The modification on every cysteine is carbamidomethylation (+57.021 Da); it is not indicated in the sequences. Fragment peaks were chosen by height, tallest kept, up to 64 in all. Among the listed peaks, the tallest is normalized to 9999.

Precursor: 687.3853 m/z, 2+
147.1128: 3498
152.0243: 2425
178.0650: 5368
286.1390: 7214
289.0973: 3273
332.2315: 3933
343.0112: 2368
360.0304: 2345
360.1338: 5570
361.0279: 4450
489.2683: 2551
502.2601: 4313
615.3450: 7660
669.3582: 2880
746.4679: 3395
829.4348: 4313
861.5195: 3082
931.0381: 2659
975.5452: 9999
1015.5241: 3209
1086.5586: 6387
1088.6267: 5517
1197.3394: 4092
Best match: ADVINDLTSIGKK (confident)
PTMs: none
Chemical formula: C59H104N16O21
Theoretical neutral mass: 1372.7562 Da
Mass error: -0.1 ppm
Explained intensity: 33%
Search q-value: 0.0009
Observed mass: 1372.756 Da
Annotation: y9+ 975.5452, b3+ 286.1390, y10+ 1088.6267, y3+ 332.2315, y1+ 147.1128, y7+ 746.4679
Looks chimeric with: CQAWVDLPETR (2+), giving b2+ 289.0973, b3+ 360.1338, y4+ 502.2601, y5+ 615.3450, y7+ 829.4348, y8+ 1015.5241, y9+ 1086.5586

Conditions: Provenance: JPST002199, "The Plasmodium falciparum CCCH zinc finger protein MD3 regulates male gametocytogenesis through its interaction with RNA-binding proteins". Experimental condition: organism: Plasmodium falciparum. The proteins underwent trypsin digestion. Fragmented by HCD.